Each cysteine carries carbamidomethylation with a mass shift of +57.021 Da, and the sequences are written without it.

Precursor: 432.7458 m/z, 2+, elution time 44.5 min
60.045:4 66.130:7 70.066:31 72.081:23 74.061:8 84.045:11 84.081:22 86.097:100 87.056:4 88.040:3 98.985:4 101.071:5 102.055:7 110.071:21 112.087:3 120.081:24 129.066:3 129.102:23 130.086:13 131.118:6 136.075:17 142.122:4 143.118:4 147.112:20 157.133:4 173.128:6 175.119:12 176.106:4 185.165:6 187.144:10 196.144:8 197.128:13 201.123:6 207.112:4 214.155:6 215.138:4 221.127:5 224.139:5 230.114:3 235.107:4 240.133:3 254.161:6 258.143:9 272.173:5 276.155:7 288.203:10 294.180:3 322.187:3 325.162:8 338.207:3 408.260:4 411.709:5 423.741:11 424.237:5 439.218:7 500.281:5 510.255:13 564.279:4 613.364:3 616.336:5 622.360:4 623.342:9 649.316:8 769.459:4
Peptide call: QLLAYEK 0.99
Modifications: none | Chemical formula: C40H65N9O12 | Monoisotopic mass: 863.4753 Da | Bonds covered: 5 of 6 | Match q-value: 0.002 | Protein match: DCC-interacting protein 13-beta (Appl2, Q8K3G9) | Protein positions: 64-70 | Precursor neutral mass: 863.477 Da | Stretches of unproven order: Q1-L2
Identified fragments:
60.045 4 none
66.130 7 none
70.066 31 none
72.081 23 none
74.061 8 none
84.045 11 immonium E-H2O
84.081 22 immonium K-NH3
86.097 100 immonium L/I
87.056 4 none
88.040 3 none
98.985 4 none
101.071 5 a1
102.055 7 immonium E
110.071 21 none
112.087 3 none
120.081 24 none
129.066 3 none
129.102 23 y1-H2O
130.086 13 y1-NH3
131.118 6 none
136.075 17 immonium Y
142.122 4 none
143.118 4 none
147.112 20 y1
157.133 4 none
173.128 6 none
175.119 12 none
176.106 4 none
185.165 6 none
187.144 10 none
196.144 8 none
197.128 13 none
201.123 6 none
207.112 4 none
214.155 6 a2
215.138 4 none
221.127 5 none
224.139 5 b2-H2O
230.114 3 none
235.107 4 none
240.133 3 none
254.161 6 none
258.143 9 y2-H2O
272.173 5 none
276.155 7 y2
288.203 10 none
294.180 3 none
322.187 3 none
325.162 8 none
338.207 3 b3-NH3
408.260 4 b4-H2O
411.709 5 none
423.741 11 parent-H2O^2+
424.237 5 none
439.218 7 y3
500.281 5 none
510.255 13 y4
564.279 4 none
613.364 3 none
616.336 5 none
622.360 4 none
623.342 9 y5
649.316 8 none
769.459 4 none

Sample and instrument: Origin (species): Mus musculus. Recorded for this sample: material: whole brain; genotype: microglia-specific Grb2 knockout (Cx3cr1-Cre Grb2 fl/fl); health: hydrocephalus. Peptides were produced with trypsin as the protease. Spectra were recorded on Q Exactive Plus using HCD fragmentation.